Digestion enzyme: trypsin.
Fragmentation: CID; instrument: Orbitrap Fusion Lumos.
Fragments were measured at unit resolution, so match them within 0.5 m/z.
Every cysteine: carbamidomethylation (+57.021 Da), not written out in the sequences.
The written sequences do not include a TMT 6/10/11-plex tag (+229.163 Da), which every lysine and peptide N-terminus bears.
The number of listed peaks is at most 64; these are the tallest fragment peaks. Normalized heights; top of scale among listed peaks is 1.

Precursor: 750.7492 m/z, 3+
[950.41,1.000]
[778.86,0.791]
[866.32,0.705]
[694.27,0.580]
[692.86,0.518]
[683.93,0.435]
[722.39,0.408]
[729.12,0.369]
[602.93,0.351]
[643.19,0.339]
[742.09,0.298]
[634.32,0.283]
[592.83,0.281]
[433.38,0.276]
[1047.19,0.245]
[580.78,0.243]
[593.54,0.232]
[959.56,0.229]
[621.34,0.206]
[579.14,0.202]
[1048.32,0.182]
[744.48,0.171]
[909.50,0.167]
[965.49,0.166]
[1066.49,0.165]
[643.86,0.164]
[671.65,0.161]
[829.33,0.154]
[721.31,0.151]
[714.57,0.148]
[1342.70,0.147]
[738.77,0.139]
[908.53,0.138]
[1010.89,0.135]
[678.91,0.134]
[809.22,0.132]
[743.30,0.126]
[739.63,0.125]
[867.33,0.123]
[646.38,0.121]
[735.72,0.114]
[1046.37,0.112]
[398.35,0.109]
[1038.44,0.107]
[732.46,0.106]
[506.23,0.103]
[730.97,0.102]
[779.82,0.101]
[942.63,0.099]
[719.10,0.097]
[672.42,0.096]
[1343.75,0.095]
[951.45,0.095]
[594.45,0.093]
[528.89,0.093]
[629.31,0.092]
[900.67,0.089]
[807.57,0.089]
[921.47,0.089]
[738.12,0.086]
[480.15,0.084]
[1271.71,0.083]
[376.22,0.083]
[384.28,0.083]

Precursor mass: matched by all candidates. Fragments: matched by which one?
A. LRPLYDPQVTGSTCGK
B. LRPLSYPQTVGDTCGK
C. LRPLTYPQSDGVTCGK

Option B. Matched b and y ions by option: 9 for A, 20 for B and 11 for C.

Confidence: 99%
Fragment assignments: 376.22 = y1, 433.38 = y2, 694.27 = y4, 809.22 = y5, 866.32 = y6, 965.49 = y7, 1066.49 = y8, 646.38 = y10++, 959.56 = b6, 528.89 = b7++, 592.83 = b8++, 643.19 = b9++, 692.86 = b10++, 721.31 = b11++, 778.86 = b12++, 829.33 = b13++, 909.50 = b14++, 942.63 = b6-NH3, 683.93 = b10-H2O++, 900.67 = b14-H2O++, 867.33 = y6 M+1